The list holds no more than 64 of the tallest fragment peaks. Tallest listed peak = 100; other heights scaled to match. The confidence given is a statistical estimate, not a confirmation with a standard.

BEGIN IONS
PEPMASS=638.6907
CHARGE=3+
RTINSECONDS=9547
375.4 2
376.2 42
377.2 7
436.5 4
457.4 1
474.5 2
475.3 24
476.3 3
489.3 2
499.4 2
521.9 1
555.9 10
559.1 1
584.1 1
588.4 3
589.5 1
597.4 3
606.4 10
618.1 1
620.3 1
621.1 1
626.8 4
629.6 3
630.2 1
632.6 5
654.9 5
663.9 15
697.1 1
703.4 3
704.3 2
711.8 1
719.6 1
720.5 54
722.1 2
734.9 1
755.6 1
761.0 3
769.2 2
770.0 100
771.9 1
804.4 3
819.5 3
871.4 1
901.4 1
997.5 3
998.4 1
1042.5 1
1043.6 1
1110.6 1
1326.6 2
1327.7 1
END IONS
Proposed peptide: [+229.1629]-EAEYFQLTDLVK[+229.1629] (prob. 0.99)
PTMs: a TMT 6/10/11-plex tag on the N-terminus and a TMT 6/10/11-plex tag on K12 | Chemical formula: C83[13C]8H142N16[15N]2O26 | Calculated monoisotopic mass: 1913.0552 Da | Error: -2.6 ppm | Bonds covered: 6 of 11 | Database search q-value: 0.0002 | Species: Homo sapiens | Neutral mass: 1913.050 Da | Residues the ladder does not order: E1-Q6
Assigned peaks: 376.2 [y1], 475.3 [y2], 588.4 [y3], 703.4 [y4], 804.4 [y5], 997.5 [b6], 499.4 [b6^2], 555.9 [b7^2], 606.4 [b8^2], 1326.6 [b9], 663.9 [b9^2], 720.5 [b10^2], 770.0 [b11^2], 654.9 [b9-H2O^2], 761.0 [b11-H2O^2], 632.6 [parent-H2O^3], 377.2 [y1 13C], 476.3 [y2 13C], 589.5 [y3 13C], 998.4 [b6 13C], 1327.7 [b9 13C]

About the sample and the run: Taxon: Homo sapiens. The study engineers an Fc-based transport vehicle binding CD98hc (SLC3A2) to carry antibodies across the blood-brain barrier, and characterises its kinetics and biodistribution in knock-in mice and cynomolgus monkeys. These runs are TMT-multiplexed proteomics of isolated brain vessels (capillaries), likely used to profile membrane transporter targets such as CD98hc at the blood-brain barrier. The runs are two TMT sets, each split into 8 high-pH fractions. The proteins underwent trypsin digestion. Setup: Orbitrap Fusion, CID. Low-resolution MS/MS; allow 0.5 m/z on fragment masses.